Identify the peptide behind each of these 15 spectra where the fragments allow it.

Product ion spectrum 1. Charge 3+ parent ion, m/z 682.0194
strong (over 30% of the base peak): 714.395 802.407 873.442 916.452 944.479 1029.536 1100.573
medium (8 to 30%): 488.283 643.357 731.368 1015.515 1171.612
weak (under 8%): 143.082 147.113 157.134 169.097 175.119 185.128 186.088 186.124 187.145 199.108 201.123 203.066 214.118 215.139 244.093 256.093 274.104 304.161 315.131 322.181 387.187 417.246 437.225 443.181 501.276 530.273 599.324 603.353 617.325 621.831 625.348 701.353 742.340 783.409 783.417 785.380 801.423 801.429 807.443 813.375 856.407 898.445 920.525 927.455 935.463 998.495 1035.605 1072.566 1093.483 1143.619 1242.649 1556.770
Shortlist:
1) (+27.99)-RFPTLASDIAAAANEALER, probability 50%
2) RFPT(+27.99)LASDIAAAANEALER, probability 40%
Fragment ions, assuming the first: 175.119 (y1), 304.161 (y2), 417.246 (y3), 488.283 (y4), 617.325 (y5), 731.368 (y6), 802.407 (y7), 873.442 (y8), 437.225 (y8++), 944.479 (y9), 1015.515 (y10), 701.353 (y14++), 530.273 (b4), 643.357 (b5), 322.181 (b5++), 714.395 (b6), 801.423 (b7), 916.452 (b8), 1029.536 (b9), 1100.573 (b10), 1171.612 (b11), 1242.649 (b12), 621.831 (b12++), 1556.770 (b15), 935.463 (b18++), 785.380 (y7-NH3), 927.455 (y9-NH3), 998.495 (y10-NH3), 625.348 (b5-H2O), 783.417 (b7-H2O), 898.445 (b8-H2O), 1143.619 (a11), 143.082 (AA internal), 157.134 (LA-CO internal), 185.128 (LA internal), 186.088 (AN internal), 187.145 (TL-CO internal), 199.108 (PT internal), 203.066 (SD internal), 214.118 (AAA internal), 215.139 (TL internal), 244.093 (NE internal), 256.093 (ASD-H2O internal), 274.104 (ASD internal), 315.131 (ANE internal), 387.187 (LASD internal)

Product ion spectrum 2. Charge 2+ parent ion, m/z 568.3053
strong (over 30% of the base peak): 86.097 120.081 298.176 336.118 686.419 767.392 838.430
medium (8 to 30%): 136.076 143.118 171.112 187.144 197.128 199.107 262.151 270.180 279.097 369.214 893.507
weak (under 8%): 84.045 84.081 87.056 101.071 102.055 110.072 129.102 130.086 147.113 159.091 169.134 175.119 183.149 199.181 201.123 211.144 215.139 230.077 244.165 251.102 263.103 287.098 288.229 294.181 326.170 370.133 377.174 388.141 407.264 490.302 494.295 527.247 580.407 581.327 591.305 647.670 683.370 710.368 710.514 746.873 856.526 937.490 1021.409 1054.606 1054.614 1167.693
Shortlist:
1) (+27.99)-GIVAGESSLFK, probability 85%
Fragment ions: 147.113 (y1), 294.181 (y2), 407.264 (y3), 494.295 (y4), 581.327 (y5), 710.368 (y6), 767.392 (y7), 838.430 (y8), 937.490 (y9), 199.107 (b2), 298.176 (b3), 369.214 (b4), 129.102 (y1-H2O), 130.086 (y1-NH3), 171.112 (a2), 270.180 (a3), 201.123 (SL internal), 84.045 (Imm-E-H2O), 84.081 (Imm-K-NH3), 86.097 (Imm-L/I), 102.055 (Imm-E), 120.081 (Imm-F)

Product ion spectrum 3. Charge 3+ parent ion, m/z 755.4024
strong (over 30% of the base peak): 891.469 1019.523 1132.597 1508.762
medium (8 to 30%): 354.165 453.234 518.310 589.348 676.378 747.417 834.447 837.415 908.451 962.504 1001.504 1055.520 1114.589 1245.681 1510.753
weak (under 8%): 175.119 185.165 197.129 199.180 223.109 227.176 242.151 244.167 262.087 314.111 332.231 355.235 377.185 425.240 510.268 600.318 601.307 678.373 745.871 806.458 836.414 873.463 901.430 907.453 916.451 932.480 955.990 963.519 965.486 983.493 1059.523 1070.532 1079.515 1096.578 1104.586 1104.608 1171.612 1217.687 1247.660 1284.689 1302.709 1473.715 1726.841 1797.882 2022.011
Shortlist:
1) ASTIGR(+14.02)GSSTSLIGAGSASAPVFR, probability 75%
Fragment ions: 175.119 (y1), 518.310 (y4), 589.348 (y5), 676.378 (y6), 747.417 (y7), 834.447 (y8), 891.469 (y9), 962.504 (y10), 932.480 (b10), 1132.597 (b12), 1245.681 (b13), 1302.709 (b14), 873.463 (y9-H2O), 1001.504 (b11-H2O), 1114.589 (b12-H2O), 1284.689 (b14-H2O), 678.373 (b15-H2O++), 1104.608 (a12), 1217.687 (a13), 197.129 (PV internal), 199.180 (LI-CO internal), 227.176 (LI internal), 242.151 (IGA internal), 355.235 (LIGA internal)

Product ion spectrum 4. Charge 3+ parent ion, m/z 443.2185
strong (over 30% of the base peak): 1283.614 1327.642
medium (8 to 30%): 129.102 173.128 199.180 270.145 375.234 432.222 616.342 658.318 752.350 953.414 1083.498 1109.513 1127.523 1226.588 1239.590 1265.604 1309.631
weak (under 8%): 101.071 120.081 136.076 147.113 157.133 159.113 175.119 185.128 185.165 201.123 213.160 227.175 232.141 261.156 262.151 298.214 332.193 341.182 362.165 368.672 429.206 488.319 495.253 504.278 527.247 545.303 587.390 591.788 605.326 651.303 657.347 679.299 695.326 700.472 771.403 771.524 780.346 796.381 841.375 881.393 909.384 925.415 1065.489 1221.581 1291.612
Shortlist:
1) TVLELETELSR with a calcium ion in place of two protons (+37.947 Da); the site is not settled, probability 90%
Fragment ions: 175.119 (y1), 262.151 (y2), 375.234 (y3), 504.278 (y4), 605.326 (y5), 1127.523 (y9), 1226.588 (y10), 201.123 (b2), 953.414 (b8), 1109.513 (y9-H2O), 173.128 (a2), 925.415 (a8), 1327.642 (parent)

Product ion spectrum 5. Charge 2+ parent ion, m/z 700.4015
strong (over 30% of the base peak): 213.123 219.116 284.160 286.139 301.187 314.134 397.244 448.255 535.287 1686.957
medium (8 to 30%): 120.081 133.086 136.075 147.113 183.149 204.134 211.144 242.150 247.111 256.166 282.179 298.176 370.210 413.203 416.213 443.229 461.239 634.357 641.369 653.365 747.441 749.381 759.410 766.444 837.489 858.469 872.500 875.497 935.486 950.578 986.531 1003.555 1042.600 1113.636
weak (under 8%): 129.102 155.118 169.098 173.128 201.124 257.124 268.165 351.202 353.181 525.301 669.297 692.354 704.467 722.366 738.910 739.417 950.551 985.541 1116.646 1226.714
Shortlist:
1) (+27.99)-IAALQQLVSPFGK, probability 90%
Fragment ions: 147.113 (y1), 204.134 (y2), 351.202 (y3), 448.255 (y4), 535.287 (y5), 634.357 (y6), 747.441 (y7), 875.497 (y8), 1003.555 (y9), 1116.646 (y10), 213.123 (b2), 284.160 (b3), 397.244 (b4), 525.301 (b5), 653.365 (b6), 766.444 (b7), 129.102 (y1-H2O), 858.469 (y8-NH3), 985.541 (y9-H2O), 986.531 (y9-NH3), 256.166 (a3), 242.150 (LQ internal), 257.124 (QQ internal), 370.210 (LQQ internal), 120.081 (Imm-F)

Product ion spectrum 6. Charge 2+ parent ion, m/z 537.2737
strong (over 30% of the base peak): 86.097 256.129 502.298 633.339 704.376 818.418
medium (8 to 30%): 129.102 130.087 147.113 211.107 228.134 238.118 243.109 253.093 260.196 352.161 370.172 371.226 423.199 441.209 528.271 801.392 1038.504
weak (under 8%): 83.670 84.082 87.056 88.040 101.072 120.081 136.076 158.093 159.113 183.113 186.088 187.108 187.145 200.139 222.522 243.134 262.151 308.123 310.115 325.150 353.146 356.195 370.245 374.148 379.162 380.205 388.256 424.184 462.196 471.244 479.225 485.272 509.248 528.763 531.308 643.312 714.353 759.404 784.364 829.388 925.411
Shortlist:
1) (+27.99)-NLNAMNQLK, probability 85%
Fragment ions: 147.113 (y1), 260.196 (y2), 388.256 (y3), 502.298 (y4), 633.339 (y5), 704.376 (y6), 818.418 (y7), 256.129 (b2), 370.172 (b3), 441.209 (b4), 129.102 (y1-H2O), 130.087 (y1-NH3), 370.245 (y3-H2O), 371.226 (y3-NH3), 485.272 (y4-NH3), 801.392 (y7-NH3), 238.118 (b2-H2O), 352.161 (b3-H2O), 353.146 (b3-NH3), 423.199 (b4-H2O), 424.184 (b4-NH3), 228.134 (a2), 528.271 (parent-H2O++), 528.763 (parent-NH3++), 158.093 (NA-CO internal), 186.088 (NA internal), 243.109 (NQ internal), 356.195 (NQL internal), 374.148 (MNQ internal), 84.082 (Imm-K-NH3), 86.097 (Imm-L/I), 87.056 (Imm-N), 101.072 (Imm-Q)

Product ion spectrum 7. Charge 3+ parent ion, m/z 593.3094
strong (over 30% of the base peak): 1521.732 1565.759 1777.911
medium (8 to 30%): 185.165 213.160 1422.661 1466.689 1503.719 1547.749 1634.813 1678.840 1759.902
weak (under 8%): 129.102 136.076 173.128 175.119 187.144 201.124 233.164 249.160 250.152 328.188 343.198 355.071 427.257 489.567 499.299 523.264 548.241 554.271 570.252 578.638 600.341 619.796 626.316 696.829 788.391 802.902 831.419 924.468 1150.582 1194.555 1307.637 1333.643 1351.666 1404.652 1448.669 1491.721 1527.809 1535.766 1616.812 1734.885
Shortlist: unknown

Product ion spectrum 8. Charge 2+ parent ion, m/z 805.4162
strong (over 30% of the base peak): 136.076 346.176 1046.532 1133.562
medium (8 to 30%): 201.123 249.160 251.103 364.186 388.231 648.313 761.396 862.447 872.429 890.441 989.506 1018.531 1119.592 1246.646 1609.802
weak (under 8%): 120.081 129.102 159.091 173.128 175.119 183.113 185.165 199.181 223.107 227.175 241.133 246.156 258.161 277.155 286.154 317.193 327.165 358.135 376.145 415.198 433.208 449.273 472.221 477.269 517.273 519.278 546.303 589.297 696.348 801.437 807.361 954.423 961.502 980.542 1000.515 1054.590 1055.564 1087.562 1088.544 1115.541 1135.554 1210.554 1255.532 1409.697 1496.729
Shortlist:
1) LSYLSGVT(+27.99)IMEAAAR, probability 90%
Fragment ions: 175.119 (y1), 246.156 (y2), 317.193 (y3), 388.231 (y4), 517.273 (y5), 648.313 (y6), 761.396 (y7), 890.441 (y8), 989.506 (y9), 1046.532 (y10), 1133.562 (y11), 1246.646 (y12), 1409.697 (y13), 1496.729 (y14), 201.123 (b2), 364.186 (b3), 477.269 (b4), 872.429 (y8-H2O), 1115.541 (y11-H2O), 696.348 (y13-H2O++), 183.113 (b2-H2O), 346.176 (b3-H2O), 173.128 (a2), 449.273 (a4), 223.107 (SY-CO internal), 249.160 (YL-CO internal), 251.103 (SY internal), 277.155 (YL internal), 136.076 (Imm-Y)

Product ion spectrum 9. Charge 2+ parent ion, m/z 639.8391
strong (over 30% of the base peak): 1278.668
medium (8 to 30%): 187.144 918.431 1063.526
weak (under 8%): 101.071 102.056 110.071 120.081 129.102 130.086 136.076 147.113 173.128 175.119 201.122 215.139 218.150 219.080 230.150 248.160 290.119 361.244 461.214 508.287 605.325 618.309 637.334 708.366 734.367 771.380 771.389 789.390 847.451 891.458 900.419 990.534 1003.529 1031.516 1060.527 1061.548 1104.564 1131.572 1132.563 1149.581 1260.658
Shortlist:
1) (+27.99)-RFELGGTELTK, probability 65%
Fragment ions: 147.113 (y1), 248.160 (y2), 361.244 (y3), 461.214 (b3), 789.390 (b7), 918.431 (b8), 1031.516 (b9), 1132.563 (b10), 129.102 (y1-H2O), 130.086 (y1-NH3), 230.150 (y2-H2O), 771.380 (b7-H2O), 900.419 (b8-H2O), 1104.564 (a10), 1278.668 (parent), 102.056 (Imm-E), 120.081 (Imm-F)

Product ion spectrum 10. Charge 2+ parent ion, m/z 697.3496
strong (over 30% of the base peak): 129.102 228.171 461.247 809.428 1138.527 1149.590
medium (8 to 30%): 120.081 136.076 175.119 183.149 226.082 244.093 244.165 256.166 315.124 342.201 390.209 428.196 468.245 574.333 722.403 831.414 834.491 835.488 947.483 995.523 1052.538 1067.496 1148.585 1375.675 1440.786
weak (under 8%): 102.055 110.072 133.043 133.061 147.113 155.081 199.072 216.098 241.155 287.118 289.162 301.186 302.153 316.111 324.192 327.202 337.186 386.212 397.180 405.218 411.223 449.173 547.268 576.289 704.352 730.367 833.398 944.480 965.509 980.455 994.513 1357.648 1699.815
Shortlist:
1) (+57.02)-VVASFEGNFPNR, probability 60%
Fragment ions: 175.119 (y1), 289.162 (y2), 386.212 (y3), 704.352 (y6), 833.398 (y7), 980.455 (y8), 1067.496 (y9), 1138.527 (y10), 256.166 (b2), 327.202 (b3), 129.102 (a1), 228.171 (a2), 102.055 (Imm-E), 120.081 (Imm-F)

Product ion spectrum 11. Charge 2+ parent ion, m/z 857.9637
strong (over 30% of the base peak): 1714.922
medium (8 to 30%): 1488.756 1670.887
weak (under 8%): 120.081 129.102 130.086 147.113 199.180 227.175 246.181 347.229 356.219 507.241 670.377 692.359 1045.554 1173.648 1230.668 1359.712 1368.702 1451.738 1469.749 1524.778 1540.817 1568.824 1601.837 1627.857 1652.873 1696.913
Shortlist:
1) IIEEGPITVAPPETVK with a sodium ion in place of a proton (+21.982 Da) (unlocalised), probability 90%
Fragment ions: 147.113 (y1), 246.181 (y2), 347.229 (y3), 692.359 (y6), 1173.648 (y11), 1230.668 (y12), 1359.712 (y13), 1488.756 (y14), 1601.837 (y15), 227.175 (b2), 356.219 (b3), 1368.702 (b13), 1469.749 (b14), 1568.824 (b15), 129.102 (y1-H2O), 130.086 (y1-NH3), 1451.738 (b14-H2O), 199.180 (a2), 1540.817 (a15), 1714.922 (parent)

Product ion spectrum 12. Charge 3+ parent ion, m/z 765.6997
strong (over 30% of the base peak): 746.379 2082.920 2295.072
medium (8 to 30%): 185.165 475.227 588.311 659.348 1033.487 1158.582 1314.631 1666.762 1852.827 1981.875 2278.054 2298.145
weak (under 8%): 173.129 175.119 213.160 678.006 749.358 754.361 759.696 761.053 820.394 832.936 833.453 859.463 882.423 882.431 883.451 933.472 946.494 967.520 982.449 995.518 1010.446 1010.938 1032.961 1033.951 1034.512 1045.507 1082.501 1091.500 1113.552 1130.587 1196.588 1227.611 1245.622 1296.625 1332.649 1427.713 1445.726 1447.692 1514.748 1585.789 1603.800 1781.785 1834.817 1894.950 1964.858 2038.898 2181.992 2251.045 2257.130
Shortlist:
1) LVTEADGYQPHLIAPEQGYR plus a potassium ion in place of a proton (+37.956 Da), site not determined, probability 40%
Fragment ions: 175.119 (y1), 749.358 (y6), 820.394 (y7), 933.472 (y8), 1781.785 (y15), 1852.827 (y16), 1981.875 (y17), 2082.920 (y18), 2181.992 (y19), 1091.500 (y19++), 213.160 (b2), 1834.817 (y16-H2O), 1964.858 (y17-NH3), 982.449 (y17-H2O++), 1032.961 (y18-H2O++), 1082.501 (y19-H2O++), 185.165 (a2), 759.696 (parent-H2O+++), 2295.072 (parent)

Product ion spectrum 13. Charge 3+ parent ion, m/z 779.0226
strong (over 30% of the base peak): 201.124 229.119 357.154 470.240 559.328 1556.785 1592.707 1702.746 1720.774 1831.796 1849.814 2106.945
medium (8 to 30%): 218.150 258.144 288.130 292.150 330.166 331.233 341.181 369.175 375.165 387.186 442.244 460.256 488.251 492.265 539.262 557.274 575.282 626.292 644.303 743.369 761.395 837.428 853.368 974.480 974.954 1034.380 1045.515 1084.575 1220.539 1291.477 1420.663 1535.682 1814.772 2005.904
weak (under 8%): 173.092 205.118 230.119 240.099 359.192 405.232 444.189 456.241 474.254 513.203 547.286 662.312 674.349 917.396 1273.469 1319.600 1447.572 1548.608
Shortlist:
1) VETGVEQGDTVS(+27.99)MHYDPMIAK, probability 85%
Fragment ions: 218.150 (y2), 331.233 (y3), 559.328 (y5), 674.349 (y6), 837.428 (y7), 974.480 (y8), 1220.539 (y10), 1319.600 (y11), 1420.663 (y12), 1535.682 (y13), 1592.707 (y14), 1720.774 (y15), 1849.814 (y16), 974.954 (y17++), 2005.904 (y18), 2106.945 (y19), 229.119 (b2), 330.166 (b3), 387.186 (b4), 743.369 (b7), 1702.746 (y15-H2O), 1831.796 (y16-H2O), 369.175 (b4-H2O), 201.124 (a2), 359.192 (a4), 258.144 (TGV internal)

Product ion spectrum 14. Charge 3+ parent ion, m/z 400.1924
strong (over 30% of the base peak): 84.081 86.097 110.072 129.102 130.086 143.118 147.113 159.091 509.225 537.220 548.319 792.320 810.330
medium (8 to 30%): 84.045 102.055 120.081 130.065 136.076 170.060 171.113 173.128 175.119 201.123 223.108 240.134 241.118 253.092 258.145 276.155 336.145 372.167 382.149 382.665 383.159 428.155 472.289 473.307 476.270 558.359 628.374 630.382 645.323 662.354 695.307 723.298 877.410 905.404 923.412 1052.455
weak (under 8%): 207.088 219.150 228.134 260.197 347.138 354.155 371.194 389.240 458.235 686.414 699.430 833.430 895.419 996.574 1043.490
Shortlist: not identified

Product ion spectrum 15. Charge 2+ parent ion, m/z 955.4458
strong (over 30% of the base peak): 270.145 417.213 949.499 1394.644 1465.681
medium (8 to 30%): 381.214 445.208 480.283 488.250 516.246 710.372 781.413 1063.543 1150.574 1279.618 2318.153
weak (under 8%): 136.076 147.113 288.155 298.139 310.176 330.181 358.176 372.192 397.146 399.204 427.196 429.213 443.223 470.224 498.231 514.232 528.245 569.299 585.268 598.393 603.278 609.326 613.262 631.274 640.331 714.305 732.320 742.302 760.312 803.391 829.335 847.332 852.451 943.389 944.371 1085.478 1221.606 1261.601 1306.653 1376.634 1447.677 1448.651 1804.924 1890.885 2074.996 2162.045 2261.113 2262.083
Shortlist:
1) SD(-18.01)LFADESNPAATEVAYK, probability 85%
2) S(-18.01)DLFADESNPAATEVAYK, probability 5%
Fragment ions, assuming the first: 147.113 (y1), 310.176 (y2), 381.214 (y3), 480.283 (y4), 609.326 (y5), 710.372 (y6), 781.413 (y7), 852.451 (y8), 949.499 (y9), 1063.543 (y10), 1150.574 (y11), 1279.618 (y12), 1394.644 (y13), 1465.681 (y14), 298.139 (b3), 445.208 (b4), 516.246 (b5), 631.274 (b6), 760.312 (b7), 1261.601 (y12-H2O), 1376.634 (y13-H2O), 1447.677 (y14-H2O), 1448.651 (y14-NH3), 427.196 (b4-H2O), 498.231 (b5-H2O), 613.262 (b6-H2O), 742.302 (b7-H2O), 829.335 (b8-H2O), 944.371 (b9-NH3), 270.145 (a3), 417.213 (a4), 488.250 (a5), 603.278 (a6), 732.320 (a7), 358.176 (D(-18.01)LF internal), 429.213 (D(-18.01)LFA internal), 470.224 (PAATE internal), 136.076 (Imm-Y)

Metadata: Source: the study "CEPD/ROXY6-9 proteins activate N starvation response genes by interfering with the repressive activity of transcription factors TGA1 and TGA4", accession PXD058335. The sample material stems from Arabidopsis thaliana. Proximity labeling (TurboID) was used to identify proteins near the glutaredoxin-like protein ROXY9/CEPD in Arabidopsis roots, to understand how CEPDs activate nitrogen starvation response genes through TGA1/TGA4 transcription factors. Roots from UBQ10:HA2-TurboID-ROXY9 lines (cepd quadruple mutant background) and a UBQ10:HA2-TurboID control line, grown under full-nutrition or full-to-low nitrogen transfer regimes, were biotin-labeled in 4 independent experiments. The protease used was trypsin. MS/MS acquired on Q Exactive HF. Fragments with a clear isotope pattern were recalculated as singly charged ions.